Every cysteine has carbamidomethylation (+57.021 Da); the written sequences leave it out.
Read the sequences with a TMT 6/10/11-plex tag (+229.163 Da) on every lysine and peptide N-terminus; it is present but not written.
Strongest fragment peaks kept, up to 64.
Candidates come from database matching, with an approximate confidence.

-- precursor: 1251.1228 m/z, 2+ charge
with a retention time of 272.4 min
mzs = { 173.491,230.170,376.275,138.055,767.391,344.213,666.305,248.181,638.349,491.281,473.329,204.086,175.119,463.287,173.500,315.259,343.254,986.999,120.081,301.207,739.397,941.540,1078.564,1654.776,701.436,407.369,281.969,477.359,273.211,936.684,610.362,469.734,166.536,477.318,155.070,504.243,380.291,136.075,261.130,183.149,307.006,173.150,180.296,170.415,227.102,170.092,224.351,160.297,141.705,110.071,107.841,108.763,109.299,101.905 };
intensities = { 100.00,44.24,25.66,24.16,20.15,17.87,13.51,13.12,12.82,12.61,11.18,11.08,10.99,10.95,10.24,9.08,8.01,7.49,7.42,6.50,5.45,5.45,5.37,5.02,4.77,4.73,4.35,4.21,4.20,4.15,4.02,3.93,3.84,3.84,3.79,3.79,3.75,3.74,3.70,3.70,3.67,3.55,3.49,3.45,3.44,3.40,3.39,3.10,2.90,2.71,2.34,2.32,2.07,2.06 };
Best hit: NFFEPTLLSNVTQDMLCSR (0.90)
PTMs: only the fixed ones
Formula: C106[13C]4H174N27[15N]O34S2
Neutral mass: 2500.231 Da
Order taken from the database: P5-D14, M15-S18
Matched peaks:
230.170,intact tag
767.391,b4+
344.213,b1+
666.305,y5+
638.349,b3+
491.281,b2+
175.119,y1+
463.287,a2+
120.081,Imm-F
739.397,a4+

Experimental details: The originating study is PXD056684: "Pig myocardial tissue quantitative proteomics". This one is from Sus scrofa domesticus. Experimental condition: strain: Large White; material: myocardial tissue. The protease here was trypsin. Acquisition: HCD on Orbitrap Fusion.